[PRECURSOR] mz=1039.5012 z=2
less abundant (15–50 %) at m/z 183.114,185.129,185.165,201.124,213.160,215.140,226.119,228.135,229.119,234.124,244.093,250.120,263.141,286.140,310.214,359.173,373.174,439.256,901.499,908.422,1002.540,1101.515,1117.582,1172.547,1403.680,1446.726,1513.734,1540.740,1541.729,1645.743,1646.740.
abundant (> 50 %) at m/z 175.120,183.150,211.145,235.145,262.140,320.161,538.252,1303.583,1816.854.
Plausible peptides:
- VYGLDQVMAGELLEFEDK and a sodium ion in place of a proton (+21.982 Da), position not fixed by the fragments 40%
- anything else 60%
Measured neutral mass: 2076.988 Da
Peak annotations: {"262.140": "y2", "538.252": "y4", "1101.515": "y9", "1172.547": "y10", "1303.583": "y11", "1645.743": "y14", "908.422": "y16++", "263.141": "b2", "320.161": "b3", "1540.740": "b14", "1816.854": "b16", "373.174": "y3-H2O", "235.145": "a2", "201.124": "int(LD-CO)", "228.135": "int(QV)", "229.119": "int(LD)", "244.093": "int(DQ)", "286.140": "int(GLD)", "359.173": "int(QVM)", "1646.740": "y14 iso1"}

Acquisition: The proteins underwent trypsin digestion. Data were collected on Q Exactive.